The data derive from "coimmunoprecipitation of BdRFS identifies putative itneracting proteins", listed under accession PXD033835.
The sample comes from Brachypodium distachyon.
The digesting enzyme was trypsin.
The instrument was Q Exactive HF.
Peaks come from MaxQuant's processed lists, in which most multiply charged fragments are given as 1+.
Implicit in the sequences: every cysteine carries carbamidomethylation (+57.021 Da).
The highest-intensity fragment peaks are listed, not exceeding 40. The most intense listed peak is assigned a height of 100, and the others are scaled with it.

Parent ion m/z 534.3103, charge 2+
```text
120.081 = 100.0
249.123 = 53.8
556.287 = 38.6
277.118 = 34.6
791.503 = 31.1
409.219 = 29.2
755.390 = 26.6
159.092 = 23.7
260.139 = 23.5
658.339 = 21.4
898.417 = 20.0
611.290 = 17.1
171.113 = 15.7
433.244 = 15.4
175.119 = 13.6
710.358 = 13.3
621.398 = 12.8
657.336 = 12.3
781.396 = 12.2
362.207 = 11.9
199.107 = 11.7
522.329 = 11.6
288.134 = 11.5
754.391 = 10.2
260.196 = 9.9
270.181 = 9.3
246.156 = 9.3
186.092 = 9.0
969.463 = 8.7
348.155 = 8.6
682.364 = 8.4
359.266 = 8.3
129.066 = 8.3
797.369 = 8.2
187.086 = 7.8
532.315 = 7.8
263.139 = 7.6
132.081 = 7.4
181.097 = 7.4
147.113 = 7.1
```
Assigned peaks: 120.08: imm F, 249.12: a2, 277.12: b2, 791.50: y7, 433.24: int(AVVY), 621.40: y5, 362.21: int(VVY), 522.33: y4, 260.20: y2, 270.18: int(AVV), 348.16: b3, 359.27: y3, 147.11: y1
Likeliest peptide: FEAVVYVLK (confident, 99%)
PTMs: none; Elemental formula: C53H82N10O13; Calculated mass: 1066.6063 Da; Precursor error: -0.2 ppm; Intensity explained: 45%; Bonds covered: 7 of 8; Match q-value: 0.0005; Taxon: Brachypodium distachyon; Neutral mass: 1066.606 Da; Residues the ladder does not order: F1-E2